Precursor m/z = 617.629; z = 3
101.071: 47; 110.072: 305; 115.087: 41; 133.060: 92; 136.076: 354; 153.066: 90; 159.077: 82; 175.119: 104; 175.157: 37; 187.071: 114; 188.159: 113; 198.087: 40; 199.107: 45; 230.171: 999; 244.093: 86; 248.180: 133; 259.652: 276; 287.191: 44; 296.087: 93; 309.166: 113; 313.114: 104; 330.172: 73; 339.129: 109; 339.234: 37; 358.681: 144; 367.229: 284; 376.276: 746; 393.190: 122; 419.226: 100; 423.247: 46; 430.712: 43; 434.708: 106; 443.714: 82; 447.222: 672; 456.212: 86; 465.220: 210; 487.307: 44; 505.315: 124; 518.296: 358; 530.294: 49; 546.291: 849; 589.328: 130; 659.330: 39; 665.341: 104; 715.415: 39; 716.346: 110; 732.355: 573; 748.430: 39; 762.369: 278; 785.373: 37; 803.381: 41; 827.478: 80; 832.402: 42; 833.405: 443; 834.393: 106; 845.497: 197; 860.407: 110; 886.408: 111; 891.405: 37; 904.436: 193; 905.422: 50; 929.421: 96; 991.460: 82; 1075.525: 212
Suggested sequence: [+229.1629]-GC[+57.0215]VADQSAAN[-17.0265]C[+57.0215]EK[+229.1629]
Confidence in the match: medium
Runners-up: none found
Observed mass: 1849.865 Da
Peak assignments: 101.071 imm(Q); 159.077 internal SA; 187.071 internal AD; 230.171 whole tag; 244.093 internal DQ; 287.191 b(1); 376.276 y(1); 419.226 a(2); 443.714 y(6)-H2O^2+; 447.222 b(2); 487.307 y(2)-H2O; 505.315 y(2); 518.296 a(3); 546.291 b(3); 665.341 y(3); 732.355 b(5); 762.369 y(4); 833.405 y(5); 860.407 b(6); 904.436 y(6); 929.421 b(7)-H2O; 991.460 y(7)

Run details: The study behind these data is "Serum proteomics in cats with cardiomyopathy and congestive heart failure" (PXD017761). The biological source of the sample is Felis catus. Sample details: material: serum. The digesting enzyme was trypsin. MS used: Q Exactive.